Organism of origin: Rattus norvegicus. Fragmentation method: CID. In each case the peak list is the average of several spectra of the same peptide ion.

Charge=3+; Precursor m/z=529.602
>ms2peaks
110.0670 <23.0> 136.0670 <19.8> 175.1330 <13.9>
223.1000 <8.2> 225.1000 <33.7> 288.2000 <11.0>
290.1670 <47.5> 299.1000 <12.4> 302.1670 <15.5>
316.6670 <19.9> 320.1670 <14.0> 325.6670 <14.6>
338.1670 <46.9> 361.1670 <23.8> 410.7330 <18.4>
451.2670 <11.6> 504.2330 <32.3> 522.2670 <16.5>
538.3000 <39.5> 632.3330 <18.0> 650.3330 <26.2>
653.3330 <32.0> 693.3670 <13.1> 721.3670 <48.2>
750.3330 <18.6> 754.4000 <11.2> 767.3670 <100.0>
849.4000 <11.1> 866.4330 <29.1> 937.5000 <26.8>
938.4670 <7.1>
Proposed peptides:
* HSLPSQAVNDSYLR - confident, 99%
Calculated mass: 1585.7849 Da | Matched intensity: 69% | Bonds covered: 9 of 13 | Stretches of unproven order: H1-S2, L3-S5, L13-R14
Peaks accounted for: 288.2000 y2, 451.2670 y3, 538.3000 y4, 653.3330 y5, 767.3670 y6, 866.4330 y7, 937.5000 y8, 225.1000 b2, 522.2670 b5, 650.3330 b6, 325.6670 b6^2+, 721.3670 b7, 410.7330 b8^2+, 750.3330 y6-17, 849.4000 y7-17, 320.1670 b3-18, 632.3330 b6-18, 316.6670 b6-18^2+, 110.0670 a1, 693.3670 a7